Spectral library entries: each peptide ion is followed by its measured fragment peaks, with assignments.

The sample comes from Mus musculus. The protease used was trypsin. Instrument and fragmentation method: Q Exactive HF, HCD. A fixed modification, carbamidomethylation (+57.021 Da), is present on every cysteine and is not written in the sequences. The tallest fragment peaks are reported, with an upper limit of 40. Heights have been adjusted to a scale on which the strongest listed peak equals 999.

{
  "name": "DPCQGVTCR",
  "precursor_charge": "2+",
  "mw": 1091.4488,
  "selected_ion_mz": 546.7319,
  "mzs": [133.043, 167.081, 175.119, 178.064, 185.092, 213.086, 214.800, 215.926, 215.948, 230.092, 258.091, 264.097, 282.107, 289.096, 301.657, 313.095, 318.122, 335.149, 338.079, 355.106, 373.117, 377.665, 386.149, 390.144, 419.171, 431.684, 432.179, 436.197, 440.690, 480.704, 489.218, 501.174, 529.209, 535.267, 592.286, 702.330, 703.320, 720.345, 863.348, 880.376],
  "intensities": [383, 55, 139, 120, 461, 184, 54, 61, 59, 68, 119, 45, 51, 85, 51, 48, 59, 85, 87, 97, 316, 51, 54, 86, 68, 45, 67, 415, 47, 78, 237, 46, 50, 119, 999, 44, 243, 525, 64, 388],
  "ion": ["imm C(cam)", "", "y1", "", "a2", "b2", "", "", "", "", "internal PC", "", "", "internal CQ", "", "", "y2-NH3", "y2", "", "b3-H2O", "b3", "", "internal PCQ", "", "y3-NH3", "y7-H2O^2", "y7-NH3^2", "y3", "y7^2", "y8-NH3^2", "y8^2", "b4", "", "y4", "y5", "y6-H2O", "y6-NH3", "y6", "y7-NH3", "y7"]
}
Estimated confidence: 99%